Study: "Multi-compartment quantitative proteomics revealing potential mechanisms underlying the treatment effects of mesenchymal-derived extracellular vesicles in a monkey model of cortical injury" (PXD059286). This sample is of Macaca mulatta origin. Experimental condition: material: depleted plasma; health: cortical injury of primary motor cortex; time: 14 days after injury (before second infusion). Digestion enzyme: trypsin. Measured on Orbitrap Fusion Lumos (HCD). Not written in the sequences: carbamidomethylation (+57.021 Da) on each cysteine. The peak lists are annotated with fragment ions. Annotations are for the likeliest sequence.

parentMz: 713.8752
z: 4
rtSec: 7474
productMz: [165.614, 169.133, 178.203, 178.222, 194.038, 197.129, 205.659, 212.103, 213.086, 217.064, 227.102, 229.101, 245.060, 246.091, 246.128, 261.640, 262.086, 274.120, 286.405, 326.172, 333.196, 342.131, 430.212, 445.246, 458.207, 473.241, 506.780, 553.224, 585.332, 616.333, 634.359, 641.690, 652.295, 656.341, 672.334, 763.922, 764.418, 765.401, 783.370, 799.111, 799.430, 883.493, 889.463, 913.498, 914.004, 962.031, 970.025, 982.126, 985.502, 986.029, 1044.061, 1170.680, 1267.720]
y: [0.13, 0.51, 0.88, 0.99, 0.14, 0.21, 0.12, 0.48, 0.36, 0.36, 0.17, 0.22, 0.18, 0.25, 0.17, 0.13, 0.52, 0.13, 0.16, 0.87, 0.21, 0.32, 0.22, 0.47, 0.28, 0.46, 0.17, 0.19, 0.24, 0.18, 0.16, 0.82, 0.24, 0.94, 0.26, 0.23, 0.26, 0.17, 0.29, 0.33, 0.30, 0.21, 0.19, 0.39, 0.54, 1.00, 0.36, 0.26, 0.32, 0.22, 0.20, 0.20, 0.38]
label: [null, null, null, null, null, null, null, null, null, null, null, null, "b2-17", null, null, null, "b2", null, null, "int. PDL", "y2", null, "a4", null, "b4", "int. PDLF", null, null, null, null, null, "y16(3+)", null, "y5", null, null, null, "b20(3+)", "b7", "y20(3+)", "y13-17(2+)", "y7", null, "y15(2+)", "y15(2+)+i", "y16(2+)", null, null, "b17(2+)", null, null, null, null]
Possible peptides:
1. M[+15.9949]NPVPDLFPPNFKSQLQKVPPEWK 90%
Molecular formula: C134H202N32O35S; Share of listed intensity explained: 45%; Bond coverage: 9 of 23; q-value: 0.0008; Residues the ladder does not order: M1-N2, P3-V4, P5-L7, P10-Q17, K18-V19, P21-E22, W23-K24